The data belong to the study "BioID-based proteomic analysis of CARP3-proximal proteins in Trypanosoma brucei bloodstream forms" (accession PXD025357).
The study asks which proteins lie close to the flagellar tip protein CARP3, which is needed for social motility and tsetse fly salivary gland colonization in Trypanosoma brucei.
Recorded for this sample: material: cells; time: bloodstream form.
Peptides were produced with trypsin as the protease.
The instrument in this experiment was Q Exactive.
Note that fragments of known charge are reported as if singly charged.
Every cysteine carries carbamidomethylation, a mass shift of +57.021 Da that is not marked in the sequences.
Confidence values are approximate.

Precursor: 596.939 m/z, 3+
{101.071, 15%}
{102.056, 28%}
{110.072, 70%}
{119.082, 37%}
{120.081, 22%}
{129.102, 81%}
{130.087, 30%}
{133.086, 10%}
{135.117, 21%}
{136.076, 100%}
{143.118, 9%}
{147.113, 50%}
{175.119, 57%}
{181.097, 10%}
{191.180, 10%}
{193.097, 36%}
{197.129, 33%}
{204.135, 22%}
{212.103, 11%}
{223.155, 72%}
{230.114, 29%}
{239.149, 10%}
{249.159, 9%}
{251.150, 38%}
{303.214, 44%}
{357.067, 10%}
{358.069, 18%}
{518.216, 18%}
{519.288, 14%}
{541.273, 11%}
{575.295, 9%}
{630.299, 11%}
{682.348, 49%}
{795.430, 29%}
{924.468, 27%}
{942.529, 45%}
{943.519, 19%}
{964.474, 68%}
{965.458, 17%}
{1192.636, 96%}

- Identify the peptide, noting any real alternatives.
  - TQEGGNDYEIYTDKR, 99%

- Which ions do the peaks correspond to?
  101.071 is imm(Q); 102.056 is imm(E); 136.076 is imm(Y); 175.119 is y(1); 212.103 is b(2)-H2O; 230.114 is b(2); 303.214 is y(2); 519.288 is y(4); 682.348 is y(5); 795.430 is y(6); 924.468 is y(7)

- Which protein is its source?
  Phosphomannomutase (Tb10.70.0370, Q38AW2), residues 208 to 222.

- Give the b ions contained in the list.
  b2.